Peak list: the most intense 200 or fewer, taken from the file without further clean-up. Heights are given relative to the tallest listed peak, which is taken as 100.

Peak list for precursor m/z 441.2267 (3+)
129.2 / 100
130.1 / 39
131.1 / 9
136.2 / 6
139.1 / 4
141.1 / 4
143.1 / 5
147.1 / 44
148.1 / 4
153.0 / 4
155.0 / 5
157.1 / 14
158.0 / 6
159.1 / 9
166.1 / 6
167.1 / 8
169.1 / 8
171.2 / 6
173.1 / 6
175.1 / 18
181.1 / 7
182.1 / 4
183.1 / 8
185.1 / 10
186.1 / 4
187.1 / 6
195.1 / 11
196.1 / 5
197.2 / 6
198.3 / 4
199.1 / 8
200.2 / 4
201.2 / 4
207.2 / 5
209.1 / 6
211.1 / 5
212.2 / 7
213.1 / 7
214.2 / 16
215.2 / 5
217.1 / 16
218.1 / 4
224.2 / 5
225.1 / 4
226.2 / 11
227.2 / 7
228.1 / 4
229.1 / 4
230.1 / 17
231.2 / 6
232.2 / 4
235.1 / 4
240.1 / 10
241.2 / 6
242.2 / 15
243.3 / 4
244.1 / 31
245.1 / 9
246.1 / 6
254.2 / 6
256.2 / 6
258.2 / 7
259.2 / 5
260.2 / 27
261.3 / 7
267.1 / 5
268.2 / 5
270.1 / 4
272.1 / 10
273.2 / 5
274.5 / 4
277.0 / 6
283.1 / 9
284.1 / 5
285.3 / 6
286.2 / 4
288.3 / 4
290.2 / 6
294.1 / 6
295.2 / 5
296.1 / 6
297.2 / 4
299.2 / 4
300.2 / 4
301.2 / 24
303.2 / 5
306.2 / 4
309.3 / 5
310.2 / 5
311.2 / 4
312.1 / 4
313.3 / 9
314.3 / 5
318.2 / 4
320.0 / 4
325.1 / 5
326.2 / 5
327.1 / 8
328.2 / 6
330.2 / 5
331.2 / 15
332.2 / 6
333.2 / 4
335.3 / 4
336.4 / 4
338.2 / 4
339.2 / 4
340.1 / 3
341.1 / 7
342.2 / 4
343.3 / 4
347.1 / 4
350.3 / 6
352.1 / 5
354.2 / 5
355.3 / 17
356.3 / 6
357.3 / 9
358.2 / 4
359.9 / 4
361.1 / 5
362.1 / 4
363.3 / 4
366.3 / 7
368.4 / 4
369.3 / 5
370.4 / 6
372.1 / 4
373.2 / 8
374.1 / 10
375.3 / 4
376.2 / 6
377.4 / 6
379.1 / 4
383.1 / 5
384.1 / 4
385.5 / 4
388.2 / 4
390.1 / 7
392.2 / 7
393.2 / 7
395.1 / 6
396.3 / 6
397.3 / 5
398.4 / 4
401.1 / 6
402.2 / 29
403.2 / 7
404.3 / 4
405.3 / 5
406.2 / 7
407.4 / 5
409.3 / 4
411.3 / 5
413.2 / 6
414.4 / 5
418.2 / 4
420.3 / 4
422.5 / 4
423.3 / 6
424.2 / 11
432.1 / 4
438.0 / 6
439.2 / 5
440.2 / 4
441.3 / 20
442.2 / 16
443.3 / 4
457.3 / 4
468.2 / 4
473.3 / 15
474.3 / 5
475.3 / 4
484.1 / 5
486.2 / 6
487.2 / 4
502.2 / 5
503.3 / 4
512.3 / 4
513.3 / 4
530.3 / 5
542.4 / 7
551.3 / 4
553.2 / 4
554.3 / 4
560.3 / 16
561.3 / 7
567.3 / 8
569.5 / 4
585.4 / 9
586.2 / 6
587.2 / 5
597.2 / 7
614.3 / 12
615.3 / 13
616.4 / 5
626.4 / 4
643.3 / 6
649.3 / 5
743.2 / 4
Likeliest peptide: LKDEEM[+15.9949]SAAAIK
Chance of being right: 0.99
Modifications: oxidation on M6; Molecular formula: C55H96N14O21S; Calculated monoisotopic mass: 1320.6595 Da; Mass error: -0.9 ppm; Share of listed intensity explained: 22%; Backbone bonds with an ion: 9 of 11; Source protein: Rho-associated protein kinase 2 (Rock2, P70336); Location: 1006-1017; Neutral mass: 1320.658 Da; Order not shown by the fragments: L1-K2
Ions assigned: 129.2 -> y1-H2O | 147.1 -> y1 | 402.2 -> y4 | 260.2 -> y2 | 560.3 -> y6 | 214.2 -> a2 | 331.2 -> y3 | 242.2 -> b2 | 473.3 -> y5 | 615.3 -> b5 | 357.3 -> b3 | 403.2 -> y4+i | 561.3 -> y6+i | 616.4 -> b5+i | 474.3 -> y5+i

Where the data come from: The sample material stems from Mus musculus. The sample: material: spinal cord lysate; extract: SDS-PAGE gel slice, in-gel trypsin digest. Measured on Orbitrap Fusion Lumos. Low-resolution MS/MS; allow 0.5 m/z on fragment masses.